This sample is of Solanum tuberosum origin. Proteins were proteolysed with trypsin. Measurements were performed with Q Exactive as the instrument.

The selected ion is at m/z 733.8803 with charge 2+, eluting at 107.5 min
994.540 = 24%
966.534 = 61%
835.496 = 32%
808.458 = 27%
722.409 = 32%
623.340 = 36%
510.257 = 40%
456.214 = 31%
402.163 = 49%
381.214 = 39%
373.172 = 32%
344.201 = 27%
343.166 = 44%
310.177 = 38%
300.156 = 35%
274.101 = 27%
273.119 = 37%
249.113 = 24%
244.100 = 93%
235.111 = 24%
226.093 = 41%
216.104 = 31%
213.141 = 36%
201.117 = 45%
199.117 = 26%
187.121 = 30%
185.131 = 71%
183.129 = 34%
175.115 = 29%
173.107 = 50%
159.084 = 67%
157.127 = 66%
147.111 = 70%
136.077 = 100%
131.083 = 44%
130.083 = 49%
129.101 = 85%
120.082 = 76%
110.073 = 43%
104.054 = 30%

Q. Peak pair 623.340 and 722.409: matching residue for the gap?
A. Difference 99.069, in line with valine (V) (residue mass 99.068).

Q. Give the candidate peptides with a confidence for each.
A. SANEVMLVIEAYK
How sure: secure, 99%

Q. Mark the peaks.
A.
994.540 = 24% none
966.534 = 61% y8
835.496 = 32% y7
808.458 = 27% none
722.409 = 32% y6
623.340 = 36% y5
510.257 = 40% y4
456.214 = 31% none
402.163 = 49% b4
381.214 = 39% y3
373.172 = 32% none
344.201 = 27% int VML
343.166 = 44% none
310.177 = 38% y2
300.156 = 35% none
274.101 = 27% none
273.119 = 37% b3
249.113 = 24% none
244.100 = 93% none
235.111 = 24% none
226.093 = 41% none
216.104 = 31% none
213.141 = 36% none
201.117 = 45% none
199.117 = 26% none
187.121 = 30% none
185.131 = 71% none
183.129 = 34% none
175.115 = 29% none
173.107 = 50% none
159.084 = 67% none
157.127 = 66% none
147.111 = 70% y1
136.077 = 100% immonium Y
131.083 = 44% a2
130.083 = 49% none
129.101 = 85% y1-18
120.082 = 76% none
110.073 = 43% none
104.054 = 30% immonium M

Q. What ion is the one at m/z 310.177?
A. The ion observed at m/z 310.177 is y2. It represents the last 2 residues (YK), charge 1+.

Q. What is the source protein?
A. DUF3700 domain-containing protein (Q3HRW3), residues 99 to 111 (other genes whose proteins hold it: 1).